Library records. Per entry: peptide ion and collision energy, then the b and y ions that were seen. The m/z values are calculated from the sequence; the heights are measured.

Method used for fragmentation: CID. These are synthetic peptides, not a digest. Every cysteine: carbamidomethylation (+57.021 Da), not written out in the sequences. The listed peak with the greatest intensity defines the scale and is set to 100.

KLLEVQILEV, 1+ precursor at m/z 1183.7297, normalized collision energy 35
	355.270/2 b3
	484.313/5 b4
	583.381/20 b5
	601.356/1 y5
	700.424/1 y6
	711.440/14 b6
	824.524/52 b7
	829.467/1 y7
	937.608/72 b8
	942.551/1 y8
	1055.635/1 y9
	1066.651/100 b9

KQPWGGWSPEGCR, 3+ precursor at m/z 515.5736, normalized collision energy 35
	168.078/1 y2²⁺
	175.119/2 y1
	257.161/4 b2
	261.110/1 y4²⁺
	299.161/1 b5²⁺
	309.637/100 y5²⁺
	327.672/1 b6²⁺
	335.150/2 y2
	353.153/34 y6²⁺
	354.214/12 b3
	392.171/15 y3
	420.711/9 b7²⁺
	446.193/7 y7²⁺
	464.227/93 b8²⁺
	474.703/2 y8²⁺
	512.754/1 b9²⁺
	521.214/10 y4
	540.293/4 b4
	577.275/7 b10²⁺
	596.254/1 y10²⁺
	597.314/3 b5
	605.786/2 b11²⁺
	618.266/98 y5
	644.780/25 y11²⁺
	654.336/6 b6
	685.801/2 b12²⁺
	705.298/17 y6
	708.809/3 y12²⁺
	840.415/17 b7
	891.378/1 y7
	927.447/35 b8
	948.399/1 y8
	1005.421/1 y9

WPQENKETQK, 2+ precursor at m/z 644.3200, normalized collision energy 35
	275.171/2 y2
	284.139/5 b2
	317.182/1 y5²⁺
	374.203/2 y6²⁺
	376.219/15 y3
	412.198/5 b3
	438.725/1 y7²⁺
	502.754/30 y8²⁺
	505.262/9 y4
	507.238/6 b8²⁺
	541.241/8 b4
	551.280/100 y9²⁺
	571.267/10 b9²⁺
	633.357/4 y5
	655.283/3 b5
	747.400/13 y6
	783.378/8 b6
	876.442/13 y7
	912.421/6 b7
	1004.501/19 y8
	1013.469/4 b8
	1101.553/7 y9
	1141.527/12 b9

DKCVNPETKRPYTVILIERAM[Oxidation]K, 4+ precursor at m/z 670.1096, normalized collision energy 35
	217.448/1 y5³⁺
	244.129/9 b2
	252.118/1 b4²⁺
	261.147/5 y4²⁺
	292.837/1 y7³⁺
	294.148/2 y2
	309.139/1 b5²⁺
	325.668/4 y5²⁺
	358.175/2 b9³⁺
	365.185/3 y3
	382.210/6 y6²⁺
	397.237/1 y10³⁺
	404.160/10 b3
	410.208/3 b10³⁺
	422.187/2 b7²⁺
	438.752/9 y7²⁺
	442.559/1 b11³⁺
	451.592/2 y11³⁺
	495.294/8 y8²⁺
	503.228/6 b4
	521.286/7 y4
	530.596/5 b13³⁺
	536.758/7 b9²⁺
	563.619/11 b14³⁺
	578.675/4 y14³⁺
	595.352/8 y10²⁺
	601.314/20 b15³⁺
	612.357/50 y15³⁺
	617.271/13 b5
	639.008/22 b16³⁺
	650.329/61 y5
	655.371/26 y16³⁺
	687.722/13 y17³⁺
	714.324/9 b6
	719.717/7 b18³⁺
	725.410/26 y12²⁺
	725.737/26 y18³⁺
	744.867/5 b12²⁺
	758.759/100 y19³⁺
	763.413/46 y6
	771.751/12 b19³⁺
	795.391/22 b13²⁺
	795.430/22 b20³⁺
	803.461/6 y13²⁺
	812.103/79 y20³⁺
	843.367/17 b7
	844.442/75 b21³⁺
	844.925/75 b14²⁺
	854.801/8 y21³⁺
	867.508/8 y14²⁺
	876.497/32 y7
	901.467/54 b15²⁺
	918.032/9 y15²⁺
	944.414/3 b8
	958.009/27 b16²⁺
	982.554/4 y16²⁺
	989.581/5 y8
	1014.551/5 b17²⁺
	1031.080/21 y17²⁺
	1072.509/3 b9
	1088.101/9 y18²⁺
	1088.650/9 y9
	1137.636/1 y19²⁺
	1189.697/1 y10
	1192.641/4 b20²⁺
	1217.651/1 y20²⁺
	1228.610/1 b10
	1449.813/1 y12

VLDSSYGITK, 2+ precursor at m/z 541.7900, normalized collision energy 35
	213.160/16 b2
	248.160/4 y2
	328.187/6 b3
	361.245/1 y3
	378.200/1 y7²⁺
	415.219/3 b4
	418.266/4 y4
	492.256/3 y9²⁺
	502.251/3 b5
	581.329/7 y5
	665.314/2 b6
	668.361/6 y6
	722.336/1 b7
	755.393/14 y7
	835.420/4 b8
	870.420/100 y8
	936.467/2 b9
	983.504/5 y9

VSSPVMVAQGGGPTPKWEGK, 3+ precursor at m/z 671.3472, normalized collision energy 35
	204.134/2 y2
	260.132/1 y4²⁺
	274.140/2 b3
	324.179/1 y5²⁺
	333.177/1 y3
	371.193/2 b4
	423.229/1 y7²⁺
	470.261/2 b5
	500.267/3 y9²⁺
	519.256/1 y4
	528.777/3 y10²⁺
	557.288/7 y11²⁺
	601.301/4 b6
	621.317/8 y12²⁺
	647.351/2 y5
	656.836/26 y13²⁺
	700.370/4 b7
	706.370/19 y14²⁺
	744.404/1 y6
	747.393/1 b16²⁺
	771.407/3 b8
	771.890/46 y15²⁺
	821.424/11 y16²⁺
	845.452/1 y7
	869.951/100 y17²⁺
	899.466/2 b9
	904.954/3 b18²⁺
	913.467/93 y18²⁺
	933.464/10 b19²⁺
	942.504/30 y8
	956.983/34 y19²⁺
	999.526/1 y9
	1056.547/1 y10
	1070.530/1 b12
	1113.569/1 y11
	1268.630/1 b14

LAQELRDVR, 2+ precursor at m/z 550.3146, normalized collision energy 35
	175.119/4 y1
	185.128/1 b2
	274.187/64 y2
	313.187/1 b3
	329.703/1 y5²⁺
	356.211/1 b6²⁺
	389.214/1 y3
	394.225/1 y6²⁺
	413.725/1 b7²⁺
	442.230/1 b4
	458.254/1 y7²⁺
	463.259/1 b8²⁺
	493.773/1 y8²⁺
	545.315/1 y4
	555.314/1 b5
	658.399/1 y5
	711.415/1 b6
	787.442/1 y6
	826.442/100 b7
	915.501/1 y7
	925.510/2 b8
	986.538/1 y8

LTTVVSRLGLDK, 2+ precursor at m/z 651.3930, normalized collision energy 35
	215.139/6 b2
	262.140/19 y2
	316.187/8 b3
	351.219/6 y6²⁺
	375.224/17 y3
	379.232/10 b7²⁺
	415.255/12 b4
	432.245/22 y4
	444.269/12 y8²⁺
	464.285/4 b9²⁺
	493.803/27 y9²⁺
	514.324/11 b5
	520.827/22 b10²⁺
	544.327/100 y10²⁺
	578.340/20 b11²⁺
	594.851/52 y11²⁺
	701.430/28 y6
	757.457/36 b7
	788.462/75 y7
	870.541/35 b8
	887.531/65 y8
	927.562/13 b9
	986.599/21 y9
	1040.646/29 b10
	1087.647/25 y10
	1155.673/63 b11
	1188.695/1 y11

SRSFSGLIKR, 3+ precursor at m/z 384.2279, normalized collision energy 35
	122.574/1 b2²⁺
	152.111/1 y2²⁺
	166.090/1 b3²⁺
	175.119/22 y1
	208.653/19 y3²⁺
	239.624/1 b4²⁺
	244.140/4 b2
	265.195/14 y4²⁺
	283.140/4 b5²⁺
	293.705/17 y5²⁺
	303.214/62 y2
	311.651/2 b6²⁺
	331.172/4 b3
	337.221/16 y6²⁺
	368.193/5 b7²⁺
	410.756/4 y7²⁺
	416.298/100 y3
	424.735/1 b8²⁺
	454.272/1 y8²⁺
	478.241/13 b4
	488.782/1 b9²⁺
	529.382/11 y4
	532.322/1 y9²⁺
	565.273/9 b5
	586.404/17 y5
	622.294/53 b6
	673.436/5 y6
	735.378/27 b7
	820.504/1 y7
	848.462/3 b8
	907.536/1 y8
	976.557/1 b9